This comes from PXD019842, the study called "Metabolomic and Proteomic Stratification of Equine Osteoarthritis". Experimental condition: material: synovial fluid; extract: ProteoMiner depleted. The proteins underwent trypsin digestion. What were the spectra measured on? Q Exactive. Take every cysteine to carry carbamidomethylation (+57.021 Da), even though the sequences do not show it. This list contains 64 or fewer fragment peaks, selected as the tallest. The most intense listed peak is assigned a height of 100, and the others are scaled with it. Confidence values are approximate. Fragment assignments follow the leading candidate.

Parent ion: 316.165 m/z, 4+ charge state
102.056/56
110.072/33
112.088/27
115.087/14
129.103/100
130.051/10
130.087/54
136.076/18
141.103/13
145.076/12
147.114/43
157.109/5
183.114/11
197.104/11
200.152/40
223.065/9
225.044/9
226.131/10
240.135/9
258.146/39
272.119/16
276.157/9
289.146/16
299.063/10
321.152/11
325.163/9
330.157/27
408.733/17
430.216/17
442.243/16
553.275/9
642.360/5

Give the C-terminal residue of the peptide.
Lysine, symbol K.

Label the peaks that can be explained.
147.114: y1 | 276.157: y2 | 408.733: y7++ | 553.275: y9++ | 330.157: b5++ | 129.103: y1-H2O | 130.087: y1-NH3 | 258.146: y2-H2O | 321.152: b5-H2O++ | 289.146: a2 | 442.243: int. EGRV | 102.056: E immonium | 112.088: R-NH3 immonium

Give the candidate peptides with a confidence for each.
RCEGRVEVEK (99%)

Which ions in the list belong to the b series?
b5.